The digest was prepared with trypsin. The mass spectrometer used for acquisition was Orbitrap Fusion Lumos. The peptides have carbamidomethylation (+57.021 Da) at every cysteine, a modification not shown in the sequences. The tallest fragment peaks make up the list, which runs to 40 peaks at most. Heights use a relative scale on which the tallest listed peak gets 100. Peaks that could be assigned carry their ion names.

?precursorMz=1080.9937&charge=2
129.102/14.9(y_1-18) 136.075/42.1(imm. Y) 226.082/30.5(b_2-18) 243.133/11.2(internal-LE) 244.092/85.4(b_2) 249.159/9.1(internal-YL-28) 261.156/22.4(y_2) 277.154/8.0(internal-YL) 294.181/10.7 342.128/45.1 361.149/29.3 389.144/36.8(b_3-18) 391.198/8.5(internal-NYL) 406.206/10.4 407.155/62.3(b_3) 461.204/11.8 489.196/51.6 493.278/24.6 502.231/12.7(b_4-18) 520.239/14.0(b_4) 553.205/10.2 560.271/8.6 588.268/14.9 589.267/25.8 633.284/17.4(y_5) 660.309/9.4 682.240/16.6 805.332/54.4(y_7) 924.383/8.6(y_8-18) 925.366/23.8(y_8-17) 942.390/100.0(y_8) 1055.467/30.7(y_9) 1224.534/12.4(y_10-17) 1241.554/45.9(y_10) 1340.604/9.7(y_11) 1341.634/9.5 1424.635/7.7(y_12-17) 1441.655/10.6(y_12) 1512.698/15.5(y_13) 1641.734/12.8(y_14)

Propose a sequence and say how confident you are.
ENYLEATVWIHGDNEENK (0.99)

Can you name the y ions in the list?
y2, y5, y7, y8, y9, y10, y11, y12, y13 and y14.

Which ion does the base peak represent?
Ion: y_8. m/z: 942.390. Corresponds to the last 8 residues (HGDNEENK), charge 1+.

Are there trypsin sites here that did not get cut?
No site was missed.